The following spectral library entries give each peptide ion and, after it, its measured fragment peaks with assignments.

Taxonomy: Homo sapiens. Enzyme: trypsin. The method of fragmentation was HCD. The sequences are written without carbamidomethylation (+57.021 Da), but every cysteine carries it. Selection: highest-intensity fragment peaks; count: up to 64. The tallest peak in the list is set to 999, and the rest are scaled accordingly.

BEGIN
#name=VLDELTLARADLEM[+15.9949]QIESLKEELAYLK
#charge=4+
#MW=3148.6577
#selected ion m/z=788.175
# mz|I(rel)|Annotation
2953.531|41|
1666.539|40|
1435.806|68|y12
1374.666|47|
1322.726|276|y11
1258.656|39|
1227.617|141|
1195.676|45|
1193.676|168|y10
1176.612|46|
1106.654|55|y9
1098.580|48|
1044.531|41|
1017.536|221|y26(3+)
1011.866|47|
996.541|155|
996.208|74|
993.562|169|y8
985.494|124|
979.844|673|y25(3+)
974.176|164|
968.199|46|
958.512|486|
953.161|46|
952.839|39|
941.503|162|y24(3+)
920.499|155|
898.487|145|y23(3+)
877.487|144|
870.471|76|
865.469|226|y7
861.128|265|
860.793|79|y22(3+)
855.956|40|y14(2+)
847.458|55|y7-18
839.459|144|
829.440|47|
806.445|67|
776.405|49|
749.025|39|
740.302|54|
736.431|44|y6
706.376|41|y24(4+)
661.866|45|y11(2+)
652.862|52|y11-18(2+)
614.311|59|
607.382|73|y5
494.300|44|y4
457.228|52|b4
423.260|67|y3
358.161|179|internal LDE
328.187|154|b3
302.996|145|
260.197|148|y2
245.077|147|internal DE
229.118|53|internal LD
217.082|53|internal ES
213.160|321|b2
185.165|999|a2
147.113|173|y1
136.076|163|imm Y
130.086|77|y1-17
129.103|155|y1-18
120.081|54|
END
Reliability: 99%